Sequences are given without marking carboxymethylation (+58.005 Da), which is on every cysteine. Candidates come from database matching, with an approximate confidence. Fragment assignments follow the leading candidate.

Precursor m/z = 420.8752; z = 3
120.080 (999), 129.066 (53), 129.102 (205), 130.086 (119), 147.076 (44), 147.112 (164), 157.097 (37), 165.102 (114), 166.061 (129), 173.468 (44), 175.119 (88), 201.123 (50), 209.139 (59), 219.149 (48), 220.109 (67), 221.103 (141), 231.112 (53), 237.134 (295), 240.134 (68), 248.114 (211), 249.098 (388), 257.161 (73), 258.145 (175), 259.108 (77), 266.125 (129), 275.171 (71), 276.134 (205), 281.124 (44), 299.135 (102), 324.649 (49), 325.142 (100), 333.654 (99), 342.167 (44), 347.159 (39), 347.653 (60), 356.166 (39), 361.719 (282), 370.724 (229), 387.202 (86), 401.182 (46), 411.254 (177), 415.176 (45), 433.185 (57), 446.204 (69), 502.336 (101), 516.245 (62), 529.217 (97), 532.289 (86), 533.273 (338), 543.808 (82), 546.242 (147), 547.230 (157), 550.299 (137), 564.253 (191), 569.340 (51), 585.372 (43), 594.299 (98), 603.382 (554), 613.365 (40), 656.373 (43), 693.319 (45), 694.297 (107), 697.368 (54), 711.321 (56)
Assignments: 147.112 y1, 275.171 y2, 550.299 y4, 697.368 y5, 266.125 b2, 564.253 b5, 711.321 b6, 356.166 b6++, 129.102 y1-H2O, 130.086 y1-NH3, 257.161 y2-H2O, 258.145 y2-NH3, 532.289 y4-H2O, 533.273 y4-NH3, 248.114 b2-H2O, 249.098 b2-NH3, 433.185 b4-NH3, 546.242 b5-H2O, 547.230 b5-NH3, 694.297 b6-NH3, 347.159 b6-H2O++, 347.653 b6-NH3++, 276.134 int(FQ), 281.124 int(PSN-H2O), 299.135 int(PSN), 446.204 int(PSNF), 120.080 imm F
Possible sequences: {"QHPSNFQFQK": 0.99}
Modifications: none; Theoretical neutral mass: 1259.6047 Da; Backbone bonds with an ion: 5 of 9; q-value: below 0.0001; Observed mass: 1259.604 Da; Stretches of unproven order: Q1-H2, P3-N5, Q7-F8

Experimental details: The sample was sourced from Sus scrofa. Recorded for this sample: material: vocal fold; treatment: native (not decellularized). Digestion was done with trypsin. The data come from Orbitrap Fusion.